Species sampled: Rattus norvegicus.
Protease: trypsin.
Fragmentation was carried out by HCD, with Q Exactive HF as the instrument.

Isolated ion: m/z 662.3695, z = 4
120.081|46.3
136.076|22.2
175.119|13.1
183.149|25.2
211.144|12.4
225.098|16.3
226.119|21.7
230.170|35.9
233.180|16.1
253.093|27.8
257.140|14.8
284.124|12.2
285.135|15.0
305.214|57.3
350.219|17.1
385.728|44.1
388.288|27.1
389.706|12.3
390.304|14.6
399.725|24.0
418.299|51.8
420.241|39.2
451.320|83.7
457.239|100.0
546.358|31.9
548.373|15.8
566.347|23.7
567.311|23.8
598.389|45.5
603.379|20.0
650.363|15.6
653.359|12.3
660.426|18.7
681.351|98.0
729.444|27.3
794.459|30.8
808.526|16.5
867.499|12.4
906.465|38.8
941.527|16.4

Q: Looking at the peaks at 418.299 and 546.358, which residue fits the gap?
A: A gap of 128.059 fits glutamine (Q), residue mass 128.059.

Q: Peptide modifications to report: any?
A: Yes, the peptide carries a TMTpro tag on the N-terminus and a TMTpro tag on K17.

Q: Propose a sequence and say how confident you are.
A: [+304.2071]-LQDHDFEPLRPGEPIFK[+304.2071]
Assignment confidence: very high, 99%

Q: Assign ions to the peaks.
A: y1 at 451.320, y2 at 598.389, y4 at 808.526, y10²⁺ at 729.444, y12²⁺ at 867.499, b1 at 418.299, b2 at 546.358, b4²⁺ at 399.725, b5²⁺ at 457.239, a1 at 390.304, int PGE at 284.124, int PLRPGE at 650.363, Imm-F at 120.081, intact tag at 305.214
Likely co-fragmented peptide: [+304.2071]-DFNPQHFLDDK[+304.2071], 3+, precursor 662.02. Ions: y2 at 566.347, b2 at 567.311, b3 at 681.351, y4 at 794.459, b5 at 906.465, y5 at 941.527